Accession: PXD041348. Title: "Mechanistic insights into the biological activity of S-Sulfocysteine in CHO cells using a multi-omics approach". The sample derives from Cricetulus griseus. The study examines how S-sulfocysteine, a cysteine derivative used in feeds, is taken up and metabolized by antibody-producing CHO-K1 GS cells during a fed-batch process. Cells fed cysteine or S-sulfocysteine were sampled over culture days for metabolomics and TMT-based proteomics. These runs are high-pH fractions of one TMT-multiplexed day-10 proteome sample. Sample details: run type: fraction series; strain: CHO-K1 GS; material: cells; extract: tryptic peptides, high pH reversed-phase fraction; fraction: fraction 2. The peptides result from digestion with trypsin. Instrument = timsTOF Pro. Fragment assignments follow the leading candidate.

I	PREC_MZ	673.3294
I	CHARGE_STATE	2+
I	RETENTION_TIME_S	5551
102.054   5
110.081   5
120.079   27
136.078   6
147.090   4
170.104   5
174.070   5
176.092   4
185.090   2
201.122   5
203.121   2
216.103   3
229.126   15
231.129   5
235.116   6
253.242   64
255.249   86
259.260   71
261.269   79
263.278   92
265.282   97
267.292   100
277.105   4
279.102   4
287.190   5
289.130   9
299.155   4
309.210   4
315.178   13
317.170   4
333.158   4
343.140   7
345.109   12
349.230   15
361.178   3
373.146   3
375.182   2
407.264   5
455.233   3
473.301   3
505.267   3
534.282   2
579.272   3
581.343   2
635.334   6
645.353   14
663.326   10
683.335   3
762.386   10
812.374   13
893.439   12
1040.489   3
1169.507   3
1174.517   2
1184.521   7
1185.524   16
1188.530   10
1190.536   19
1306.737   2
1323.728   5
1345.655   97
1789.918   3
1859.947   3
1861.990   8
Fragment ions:
683.335	y5
812.374	y6 +E
534.282	b3 +(tmtpro)-GGD
663.326	b4 +E
762.386	b5 +V
893.439	b6 +M
1040.489	b7 +F
289.130	y2-NH3
635.334	a4
1345.655	p
102.054	imm E
120.079	imm F
Call: (tmtpro)-GGDEVMFMR
How sure: 90%
Alternatives: none
Modified residues: a TMTpro tag on the N-terminus
Elemental formula: C51[13C]7H93N13[15N]2O17S2
Matched intensity: 19%
Cleavages seen: 5 of 8
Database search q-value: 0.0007
Order taken from the database: G1-D3, M8-R9